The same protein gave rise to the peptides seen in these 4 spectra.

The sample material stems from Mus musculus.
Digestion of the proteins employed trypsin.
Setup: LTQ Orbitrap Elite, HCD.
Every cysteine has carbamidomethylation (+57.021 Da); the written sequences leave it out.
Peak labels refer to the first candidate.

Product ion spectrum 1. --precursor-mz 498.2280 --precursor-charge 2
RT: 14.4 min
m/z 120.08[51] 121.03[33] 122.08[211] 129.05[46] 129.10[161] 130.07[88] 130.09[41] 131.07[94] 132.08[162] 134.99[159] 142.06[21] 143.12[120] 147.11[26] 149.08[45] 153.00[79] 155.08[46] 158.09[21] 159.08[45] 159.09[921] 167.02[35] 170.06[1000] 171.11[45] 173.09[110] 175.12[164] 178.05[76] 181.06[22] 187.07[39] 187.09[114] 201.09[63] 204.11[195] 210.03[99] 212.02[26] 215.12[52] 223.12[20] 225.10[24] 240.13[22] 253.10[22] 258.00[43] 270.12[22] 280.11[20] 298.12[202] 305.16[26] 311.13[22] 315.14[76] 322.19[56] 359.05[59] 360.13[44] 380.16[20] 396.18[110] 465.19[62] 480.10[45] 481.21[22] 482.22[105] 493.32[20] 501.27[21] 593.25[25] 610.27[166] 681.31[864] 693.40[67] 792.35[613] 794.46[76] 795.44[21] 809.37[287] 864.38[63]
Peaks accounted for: 175.12 y1 +R | 322.19 y2 +F | 482.22 y3 +C | 610.27 y4 +Q | 681.31 y5 +A | 809.37 y6 +Q | 315.14 b2 +WQ | 158.09 y1-NH3 | 305.16 y2-NH3 | 465.19 y3-NH3 | 593.25 y4-NH3 | 792.35 y6-NH3 | 298.12 b2-NH3 | 360.13 AQC internal | 120.08 imm. F | 159.09 imm. W
Interpretation: WQAQCFR
How sure: very strong, 99%

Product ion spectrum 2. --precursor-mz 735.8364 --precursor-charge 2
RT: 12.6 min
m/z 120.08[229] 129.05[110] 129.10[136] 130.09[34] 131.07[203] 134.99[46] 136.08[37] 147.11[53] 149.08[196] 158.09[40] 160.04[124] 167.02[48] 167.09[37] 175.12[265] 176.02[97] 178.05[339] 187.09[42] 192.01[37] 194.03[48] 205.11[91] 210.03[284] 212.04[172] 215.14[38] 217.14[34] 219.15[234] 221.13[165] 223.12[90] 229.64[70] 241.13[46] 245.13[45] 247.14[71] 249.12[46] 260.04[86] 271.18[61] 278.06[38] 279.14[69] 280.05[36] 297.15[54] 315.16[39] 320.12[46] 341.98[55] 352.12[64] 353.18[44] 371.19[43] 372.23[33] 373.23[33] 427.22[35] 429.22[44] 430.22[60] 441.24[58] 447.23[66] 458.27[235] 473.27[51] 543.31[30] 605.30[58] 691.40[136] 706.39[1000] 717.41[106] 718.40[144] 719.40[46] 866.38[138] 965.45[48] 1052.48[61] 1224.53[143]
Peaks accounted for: 147.11 y1 +K | 447.23 y3 +HY | 965.45 y8 | 1052.48 y9 +S | 1224.53 y11 +GD | 247.14 b2 +VF | 605.30 b6 | 866.38 b8 +CT | 129.10 y1-H2O | 130.09 y1-NH3 | 219.15 a2 | 120.08 imm. F | 136.08 imm. Y
Interpretation: VFGDSVCTGTHYK
How sure: very strong, 99%

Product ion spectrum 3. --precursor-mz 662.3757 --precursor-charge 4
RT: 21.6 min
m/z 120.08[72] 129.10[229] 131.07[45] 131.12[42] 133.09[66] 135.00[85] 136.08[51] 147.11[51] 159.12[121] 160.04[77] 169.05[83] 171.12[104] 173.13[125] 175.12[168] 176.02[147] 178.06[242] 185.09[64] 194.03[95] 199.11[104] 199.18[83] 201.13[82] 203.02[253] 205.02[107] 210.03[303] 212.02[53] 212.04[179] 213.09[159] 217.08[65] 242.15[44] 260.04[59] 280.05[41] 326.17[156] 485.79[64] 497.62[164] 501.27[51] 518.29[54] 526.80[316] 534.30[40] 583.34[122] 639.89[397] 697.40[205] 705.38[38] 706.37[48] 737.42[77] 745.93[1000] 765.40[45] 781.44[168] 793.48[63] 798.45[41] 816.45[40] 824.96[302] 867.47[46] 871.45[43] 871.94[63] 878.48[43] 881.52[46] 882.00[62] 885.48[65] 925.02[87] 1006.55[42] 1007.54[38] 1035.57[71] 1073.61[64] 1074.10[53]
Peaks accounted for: 175.12 y1 +R | 526.80 y8++ | 583.34 y9++ +L | 639.89 y10++ +I | 697.40 y11++ +D | 745.93 y12++ +P | 497.62 y12+++ | 781.44 y13++ +A | 824.96 y14++ +S | 925.02 y16++ +SL | 1073.61 y19++ +PSI | 199.11 b2 +TP | 501.27 b5 +SSK | 798.45 b8 +PSI | 885.48 b9 +S | 1035.57 y8-NH3 | 518.29 y8-NH3++ | 737.42 y12-NH3++ | 816.45 y14-NH3++ | 867.47 b9-H2O | 534.30 b11-H2O++ | 171.12 a2 | 173.13 SI-CO internal | 185.09 PS internal | 201.13 SI internal | 213.09 PD internal | 326.17 PDI internal
Interpretation: TPSSKPSISLSAPDILPLHCTIRR
How sure: strong, 90%

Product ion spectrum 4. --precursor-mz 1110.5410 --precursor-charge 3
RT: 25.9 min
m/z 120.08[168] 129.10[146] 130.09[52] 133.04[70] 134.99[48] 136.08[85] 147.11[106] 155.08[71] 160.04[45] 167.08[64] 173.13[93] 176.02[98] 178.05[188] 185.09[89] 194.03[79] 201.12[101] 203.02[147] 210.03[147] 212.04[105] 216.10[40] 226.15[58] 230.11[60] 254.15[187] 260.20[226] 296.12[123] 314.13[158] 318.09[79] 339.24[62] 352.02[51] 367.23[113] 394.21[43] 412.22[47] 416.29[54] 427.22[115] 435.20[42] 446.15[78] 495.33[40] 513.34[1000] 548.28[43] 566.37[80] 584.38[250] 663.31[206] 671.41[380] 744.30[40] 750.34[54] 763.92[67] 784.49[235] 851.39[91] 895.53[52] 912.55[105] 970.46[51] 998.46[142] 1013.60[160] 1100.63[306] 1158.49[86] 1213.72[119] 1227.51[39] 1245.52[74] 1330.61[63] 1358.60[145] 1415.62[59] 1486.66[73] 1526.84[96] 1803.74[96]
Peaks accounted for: 147.11 y1 +K | 260.20 y2 +L | 416.29 y4 +GV | 513.34 y5 +P | 584.38 y6 +A | 671.41 y7 +S | 784.49 y8 +L | 912.55 y9 +Q | 1013.60 y10 +T | 1100.63 y11 +S | 1213.72 y12 +L | 1526.84 y15 +PSE | 763.92 y15++ | 435.20 b3 +YRD | 548.28 b4 +L | 663.31 b5 +D | 750.34 b6 +S | 851.39 b7 +T | 998.46 b8 +F | 1158.49 b9 +C | 1245.52 b10 +S | 1358.60 b11 +L | 1415.62 b12 +G | 1486.66 b13 +A | 1803.74 b16 +SDD | 129.10 y1-H2O | 130.09 y1-NH3 | 895.53 y9-NH3 | 1227.51 b10-H2O | 970.46 a8 | 1330.61 a11 | 155.08 PG internal | 167.08 PS-H2O internal | 173.13 SL-CO internal | 185.09 PS internal | 201.12 SL internal | 216.10 GAS internal | 230.11 TQ internal | 254.15 PGV internal | 296.12 PSE-H2O internal | 314.13 PSE internal | 318.09 SDD internal | 367.23 PGVL internal | 427.22 PSEL internal | 120.08 imm. F | 133.04 imm. C(cam) | 136.08 imm. Y
Interpretation: YRDLDSTFCSLGASDDPSELSTQLSAPGVLK
How sure: very strong, 99%

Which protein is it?
Ras-associating and dilute domain-containing protein (Radil, Q69Z89).

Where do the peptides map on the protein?
YRDLDSTFCSLGASDDPSELSTQLSAPGVLK (65-95), VFGDSVCTGTHYK (96-108), WQAQCFR (155-161), TPSSKPSISLSAPDILPLHCTIRR (308-331).

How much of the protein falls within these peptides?
Coverage: 75 of 1099 residues, 7%.